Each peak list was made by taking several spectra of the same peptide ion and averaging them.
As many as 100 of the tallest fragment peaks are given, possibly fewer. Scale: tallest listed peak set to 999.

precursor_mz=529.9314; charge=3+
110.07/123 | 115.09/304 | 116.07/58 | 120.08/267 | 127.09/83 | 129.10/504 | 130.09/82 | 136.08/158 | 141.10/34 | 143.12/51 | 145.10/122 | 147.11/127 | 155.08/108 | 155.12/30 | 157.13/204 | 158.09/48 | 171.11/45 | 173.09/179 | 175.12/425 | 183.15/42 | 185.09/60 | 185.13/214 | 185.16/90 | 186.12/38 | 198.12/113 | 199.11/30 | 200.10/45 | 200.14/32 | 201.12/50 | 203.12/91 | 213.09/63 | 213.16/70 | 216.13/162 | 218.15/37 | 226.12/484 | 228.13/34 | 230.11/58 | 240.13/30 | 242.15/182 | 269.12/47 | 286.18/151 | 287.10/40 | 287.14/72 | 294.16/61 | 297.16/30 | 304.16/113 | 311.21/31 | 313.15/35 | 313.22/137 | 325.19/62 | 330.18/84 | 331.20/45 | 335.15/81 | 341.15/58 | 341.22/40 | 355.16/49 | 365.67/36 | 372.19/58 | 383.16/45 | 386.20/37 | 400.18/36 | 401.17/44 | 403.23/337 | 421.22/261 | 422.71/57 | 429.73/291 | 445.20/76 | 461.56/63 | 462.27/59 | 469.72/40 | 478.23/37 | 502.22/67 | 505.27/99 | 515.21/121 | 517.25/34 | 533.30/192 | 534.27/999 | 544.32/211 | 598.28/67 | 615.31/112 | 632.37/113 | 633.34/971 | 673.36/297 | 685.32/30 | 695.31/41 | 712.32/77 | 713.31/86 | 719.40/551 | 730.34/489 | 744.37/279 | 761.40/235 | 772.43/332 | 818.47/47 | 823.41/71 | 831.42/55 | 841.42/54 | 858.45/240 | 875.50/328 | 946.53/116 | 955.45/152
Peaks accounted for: 143.12 [internal GI-CO], 158.09 [y1-NH3], 171.11 [internal GI], 175.12 [y1], 185.09 [internal DP-CO], 198.12 [b2-H2O], 199.11 [b2-NH3], 200.14 [internal QV-CO], 213.09 [internal DP], 216.13 [b2], 226.12 [internal PQ], 228.13 [internal QV], 287.10 [internal NN[+0.9840]G], 287.14 [y2-NH3], 304.16 [y2], 313.15 [b3-NH3], 325.19 [internal PQV], 330.18 [b3], 341.15 [internal DPQ], 365.67 [b7^2], 372.19 [y6-H2O^2], 386.20 [y3-NH3], 400.18 [internal NN[+0.9840]GI], 401.17 [internal N[+0.9840]GID], 403.23 [y3], 421.22 [y7-NH3^2], 429.73 [y7^2], 445.20 [b4], 478.23 [b9^2], 502.22 [b5], 517.25 [y4-NH3], 534.27 [y4], 598.28 [b6-NH3], 615.31 [b6], 633.34 [y5], 712.32 [b7-H2O], 713.31 [b7-NH3], 730.34 [b7], 744.37 [y6-NH3], 761.40 [y6], 841.42 [y7-NH3], 858.45 [y7], 955.45 [b9]
Leading candidate: SKNN[+0.9840]GIDPQVMVER
Est. probability: 0.95
Competing matches: -
Modified residues: deamidation on N4
Elemental formula: C65H110N20O24S
Share of listed intensity explained: 51%
Species: Escherichia coli
Order not fixed by the main ion series: S1-K2

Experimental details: Sample source (organism): Escherichia coli. MS2 fragmentation method: HCD.